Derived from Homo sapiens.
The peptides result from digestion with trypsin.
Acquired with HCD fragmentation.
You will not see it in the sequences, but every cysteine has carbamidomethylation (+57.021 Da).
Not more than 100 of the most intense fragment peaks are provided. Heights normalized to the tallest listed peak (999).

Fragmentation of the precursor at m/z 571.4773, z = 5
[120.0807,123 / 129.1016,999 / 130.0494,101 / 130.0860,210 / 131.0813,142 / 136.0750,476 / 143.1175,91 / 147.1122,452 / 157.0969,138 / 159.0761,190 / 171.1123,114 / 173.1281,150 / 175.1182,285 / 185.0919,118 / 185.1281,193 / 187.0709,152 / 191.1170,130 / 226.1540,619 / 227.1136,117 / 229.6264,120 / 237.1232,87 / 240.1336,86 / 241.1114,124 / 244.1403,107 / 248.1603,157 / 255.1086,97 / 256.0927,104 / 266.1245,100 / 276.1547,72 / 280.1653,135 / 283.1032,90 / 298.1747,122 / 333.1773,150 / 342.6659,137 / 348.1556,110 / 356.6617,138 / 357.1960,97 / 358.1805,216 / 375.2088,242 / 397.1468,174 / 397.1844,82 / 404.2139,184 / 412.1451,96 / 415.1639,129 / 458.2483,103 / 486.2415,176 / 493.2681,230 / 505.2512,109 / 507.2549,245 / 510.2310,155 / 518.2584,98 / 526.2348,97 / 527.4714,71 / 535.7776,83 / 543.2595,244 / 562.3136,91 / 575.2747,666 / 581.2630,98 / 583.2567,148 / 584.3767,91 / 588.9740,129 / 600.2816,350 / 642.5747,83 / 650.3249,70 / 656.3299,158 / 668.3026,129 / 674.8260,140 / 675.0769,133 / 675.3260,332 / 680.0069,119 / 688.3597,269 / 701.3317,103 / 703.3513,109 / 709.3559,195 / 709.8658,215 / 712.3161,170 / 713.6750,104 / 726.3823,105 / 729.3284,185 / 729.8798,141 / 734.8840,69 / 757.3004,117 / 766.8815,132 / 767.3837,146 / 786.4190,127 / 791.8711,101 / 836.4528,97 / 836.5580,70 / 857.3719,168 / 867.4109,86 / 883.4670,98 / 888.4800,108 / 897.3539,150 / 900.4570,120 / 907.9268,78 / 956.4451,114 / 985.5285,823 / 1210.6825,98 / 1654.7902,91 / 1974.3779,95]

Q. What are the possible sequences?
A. SRNQGGESASDGHISCPKPSIIGNAGEK [99%]

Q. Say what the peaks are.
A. 129.1016: y1-H2O | 985.5285: y10 | 575.2747: y6 | 147.1122: y1 | 600.2816: b6 | 688.3597: y7 | 543.2595: b5 | 493.2681: y10++ | 358.1805: b3 | 130.0860: y1-NH3 | 729.3284: b7 | 404.2139: y4 | 486.2415: b4 | 397.1468: int SDGH | 656.3299: y19+++ | 333.1773: y3 | 583.2567: b6-NH3 | 280.1653: int PSI-H2O | 588.9740: y17+++ | 298.1747: int PSI | 680.0069: y20+++ | 227.1136: b2-NH3 | 888.4800: y9 | 244.1403: b2 | 458.2483: a4 | 701.3317: a7 | 518.2584: y5 | 1210.6825: y12 | 526.2348: b5-NH3 | 276.1547: y2

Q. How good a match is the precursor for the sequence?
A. Using the theoretical m/z of 571.4767, one obtains an error of +1.0 ppm.

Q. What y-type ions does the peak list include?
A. y1, y2, y3, y4, y5, y6, y7, y9, y10, y12, y17, y19 and y20.

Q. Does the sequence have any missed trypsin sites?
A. 1 left uncut: after R2.